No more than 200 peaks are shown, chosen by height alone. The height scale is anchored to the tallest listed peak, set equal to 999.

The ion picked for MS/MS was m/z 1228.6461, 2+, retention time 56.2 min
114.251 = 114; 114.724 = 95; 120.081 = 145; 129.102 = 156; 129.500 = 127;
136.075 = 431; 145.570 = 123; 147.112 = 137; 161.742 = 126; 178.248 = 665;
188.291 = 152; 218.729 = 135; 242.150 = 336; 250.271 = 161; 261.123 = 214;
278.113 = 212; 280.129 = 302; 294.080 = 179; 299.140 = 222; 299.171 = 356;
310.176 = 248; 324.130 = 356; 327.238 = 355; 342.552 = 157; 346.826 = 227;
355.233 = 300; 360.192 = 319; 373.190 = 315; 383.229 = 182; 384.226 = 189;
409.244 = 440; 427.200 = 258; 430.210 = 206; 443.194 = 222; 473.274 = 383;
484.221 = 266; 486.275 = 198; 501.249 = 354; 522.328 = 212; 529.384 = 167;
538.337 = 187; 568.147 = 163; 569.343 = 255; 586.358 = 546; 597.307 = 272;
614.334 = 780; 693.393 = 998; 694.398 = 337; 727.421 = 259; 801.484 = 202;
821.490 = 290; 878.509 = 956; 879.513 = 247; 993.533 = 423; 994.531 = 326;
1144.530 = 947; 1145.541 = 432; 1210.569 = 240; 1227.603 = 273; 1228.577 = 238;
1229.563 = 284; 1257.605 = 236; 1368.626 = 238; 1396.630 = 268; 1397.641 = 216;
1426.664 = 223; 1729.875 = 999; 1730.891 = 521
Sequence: ALGIQMIPYVLIC[+47.9847]DGKGNIVYK
Probability correct: 90%
Modified residues: trioxidation on C13
Mass error: -3.2 ppm
Matched intensity: 63%
Backbone bonds with an ion: 14 of 21
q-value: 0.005
Measured neutral mass: 2455.278 Da
Residues the ladder does not order: A1-G3, Q5-M6, P8-L11, G17-N18
Ion assignments:
m/z 1729.875: y(15)
m/z 693.393: y(6)
m/z 878.509: y(8)
m/z 1144.530: y(10)
m/z 614.334: b(6)
m/z 586.358: int. PYVLI
m/z 1730.891: y(15) 13C
m/z 409.244: y(3)
m/z 1145.541: y(10) 13C
m/z 136.075: immonium Y
m/z 993.533: y(9)
m/z 473.274: int. IPYV
m/z 299.171: int. GIQ
m/z 327.238: a(4)
m/z 694.398: y(6) 13C
m/z 242.150: b(3)
m/z 994.531: y(9) 13C
m/z 360.192: int. PYV
m/z 373.190: int. IQM
m/z 355.233: b(4)
m/z 821.490: y(7)
m/z 597.307: b(6)-NH3
m/z 727.421: b(7)
m/z 310.176: y(2)
m/z 879.513: y(8) 13C
m/z 1257.605: y(11)
m/z 261.123: int. PY
m/z 522.328: y(4)
m/z 430.210: int. GIQM
m/z 486.275: int. IQMI
m/z 384.226: int. GNIV
m/z 129.102: y(1)-H2O
m/z 147.112: y(1)

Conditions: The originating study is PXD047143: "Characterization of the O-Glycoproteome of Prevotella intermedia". Species: Prevotella intermedia ATCC 25611 = DSM 20706. Conditions of this sample: strain: ATCC 25611. Peptides were generated by digestion with trypsin. The mass spectrometer was Orbitrap Fusion Lumos.